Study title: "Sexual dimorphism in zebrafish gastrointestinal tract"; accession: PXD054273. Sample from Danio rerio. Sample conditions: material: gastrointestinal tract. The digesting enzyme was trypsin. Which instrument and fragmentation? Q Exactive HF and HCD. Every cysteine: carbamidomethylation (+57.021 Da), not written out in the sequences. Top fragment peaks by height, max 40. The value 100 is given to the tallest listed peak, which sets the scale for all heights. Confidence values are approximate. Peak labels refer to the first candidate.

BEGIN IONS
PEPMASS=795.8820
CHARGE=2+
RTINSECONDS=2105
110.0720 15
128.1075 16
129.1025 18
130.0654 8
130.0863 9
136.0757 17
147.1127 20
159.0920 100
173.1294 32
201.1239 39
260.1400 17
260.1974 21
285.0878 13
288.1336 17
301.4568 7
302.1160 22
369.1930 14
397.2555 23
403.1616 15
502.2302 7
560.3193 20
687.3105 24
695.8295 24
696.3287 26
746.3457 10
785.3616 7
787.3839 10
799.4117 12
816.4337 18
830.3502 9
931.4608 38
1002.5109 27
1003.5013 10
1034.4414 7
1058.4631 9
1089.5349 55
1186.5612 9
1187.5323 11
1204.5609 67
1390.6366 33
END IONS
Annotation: {"H immonium": 110.0720, "y1-H2O": 129.1025, "y1-NH3": 130.0863, "Y immonium": 136.0757, "y1": 147.1127, "W immonium": 159.0920, "a2": 173.1294, "b2": 201.1239, "internal-TW-CO": 260.1400, "y2": 260.1974, "internal-TW": 288.1336, "internal-WD": 302.1160, "b3-H2O": 369.1930, "y3": 397.2555, "internal-TWD": 403.1616, "b4": 502.2302, "y4": 560.3193, "y11-NH3 2+": 687.3105, "y11 2+": 695.8295, "y11 2+ M+1": 696.3287, "y12 2+": 746.3457, "y6-NH3": 799.4117, "y6": 816.4337, "y7": 931.4608, "y8": 1002.5109, "y9": 1089.5349, "y10-H2O": 1186.5612, "y10-NH3": 1187.5323, "y10": 1204.5609, "y11": 1390.6366}
Suggested sequence: VTWDSADQQYHIK
Assignment confidence: secure, 99%
Monoisotopic mass: 1589.7474 Da | Bond coverage: 11 of 12 | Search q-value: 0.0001 | From protein: Protein-glucosylgalactosylhydroxylysine glucosidase (pgghg, A0JMP0) | Protein positions: 369-381